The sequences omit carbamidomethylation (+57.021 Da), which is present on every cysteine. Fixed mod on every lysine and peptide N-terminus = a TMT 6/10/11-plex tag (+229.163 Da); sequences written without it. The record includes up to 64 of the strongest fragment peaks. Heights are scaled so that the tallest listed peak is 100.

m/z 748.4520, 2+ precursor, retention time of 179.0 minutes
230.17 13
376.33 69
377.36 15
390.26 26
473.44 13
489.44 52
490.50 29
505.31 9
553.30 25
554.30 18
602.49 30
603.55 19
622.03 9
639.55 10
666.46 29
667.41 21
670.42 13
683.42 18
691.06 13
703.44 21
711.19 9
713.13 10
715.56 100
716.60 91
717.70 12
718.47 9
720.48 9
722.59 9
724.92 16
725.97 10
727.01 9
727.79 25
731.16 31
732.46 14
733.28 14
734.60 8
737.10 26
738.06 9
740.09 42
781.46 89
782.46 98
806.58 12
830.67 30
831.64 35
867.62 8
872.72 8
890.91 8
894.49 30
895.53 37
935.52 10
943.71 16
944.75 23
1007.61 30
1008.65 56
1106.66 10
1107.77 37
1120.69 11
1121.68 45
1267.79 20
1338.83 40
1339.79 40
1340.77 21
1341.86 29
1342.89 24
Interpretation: CYIDLIIK
Confidence: 99%
Modifications: only the fixed ones
Calculated mass: 1494.8886 Da
Precursor mass error: +0.6 ppm
Intensity explained: 34%
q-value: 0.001
Protein's organism: Homo sapiens
Observed mass: 1494.889 Da
Cleavage: one end was not made by the enzyme
Explained peaks: 715.56 = y4; 781.46 = b4; 376.33 = y1; 489.44 = y2; 830.67 = y5; 1007.61 = b6; 602.49 = y3; 894.49 = b5; 666.46 = b3; 390.26 = b1; 553.30 = b2; 943.71 = y6; 377.36 = y1 iso1; 1120.69 = b7; 1106.66 = y7

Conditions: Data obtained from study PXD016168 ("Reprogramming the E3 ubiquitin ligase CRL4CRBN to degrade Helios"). organism=Homo sapiens. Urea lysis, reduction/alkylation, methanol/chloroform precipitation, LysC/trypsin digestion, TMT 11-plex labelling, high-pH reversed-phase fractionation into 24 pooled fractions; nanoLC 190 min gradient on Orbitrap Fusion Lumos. The sample: run type: fraction series; strain: Jurkat; material: cells; health: T-cell acute lymphoblastic leukemia cell line; time: 4 hours; tmt channels: vehicle (DMSO) x3, ALV1 1 µM, ALV2 1 µM; fraction: 22. The peptides result from digestion with trypsin. Acquisition: CID on Orbitrap Fusion Lumos. Low-resolution MS/MS; allow 0.5 m/z on fragment masses.